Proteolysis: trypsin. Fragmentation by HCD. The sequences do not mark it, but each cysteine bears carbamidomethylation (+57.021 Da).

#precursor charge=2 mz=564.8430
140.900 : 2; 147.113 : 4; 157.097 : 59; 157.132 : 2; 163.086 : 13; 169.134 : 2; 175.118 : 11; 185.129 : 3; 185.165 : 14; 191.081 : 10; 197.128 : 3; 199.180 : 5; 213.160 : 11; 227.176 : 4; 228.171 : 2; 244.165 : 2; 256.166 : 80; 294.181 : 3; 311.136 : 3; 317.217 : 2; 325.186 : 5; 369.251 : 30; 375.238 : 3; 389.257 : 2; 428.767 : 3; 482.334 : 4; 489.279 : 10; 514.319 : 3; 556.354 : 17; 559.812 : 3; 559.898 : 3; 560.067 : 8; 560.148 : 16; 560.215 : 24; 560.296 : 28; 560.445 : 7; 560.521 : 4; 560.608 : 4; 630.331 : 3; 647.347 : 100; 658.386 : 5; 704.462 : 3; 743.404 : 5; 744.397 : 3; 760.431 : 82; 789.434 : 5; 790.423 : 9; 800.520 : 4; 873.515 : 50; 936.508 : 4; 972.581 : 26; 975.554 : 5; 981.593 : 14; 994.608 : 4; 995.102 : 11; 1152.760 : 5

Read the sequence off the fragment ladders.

The neutral mass of the precursor (m/z 564.8430, 2+) is 1127.671 Da.

y series from the C-terminal end, starting value H2O + H+ (19.018):
y1 175.118: +156.100 = R
y3 375.238: +200.120 = a gap that fits L/I + S, or T + V (order open)
y4 489.279: +114.041 = N
y6 647.347: +158.068 = a gap that fits A + S, or G + T (order open)
y7 760.431: +113.084 = L/I
y8 873.515: +113.084 = L/I
y9 972.581: +99.066 = V
From the last y ion to the whole peptide (MH+): 156.10 = a gap that fits R, or G + V (order open)

The b ions, taken from the N-terminus, build up from a proton (1.007):
b(n) 157.097: +156.090 = a gap that fits R, or G + V (order open)
b(n) 256.166: +99.069 = V
b(n) 369.251: +113.085 = L/I
b(n) 482.334: +113.083 = L/I

Partial sequence: {156.090}VLL{158.068}N{200.120}R. Each L may be isoleucine.

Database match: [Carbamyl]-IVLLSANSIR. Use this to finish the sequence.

156.090: [Carbamyl]-I, 156.090 by calculation
158.068: SA, 158.069 by calculation
200.120: SI, 200.116 by calculation
The whole peptide comes to 1127.666 Da, against 1127.671 measured.

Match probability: 0.99
Fragment ions: y6 647.347, y7 760.431, b2 256.166, b1 157.097, y8 873.515, b3 369.251, y9 972.581, int VL-CO 185.165, y1 175.118, int VL 213.160, y4 489.279, y7-NH3 743.404, int LL-CO 199.180, int LL 227.176, b4 482.334, y3 375.238, a2 228.171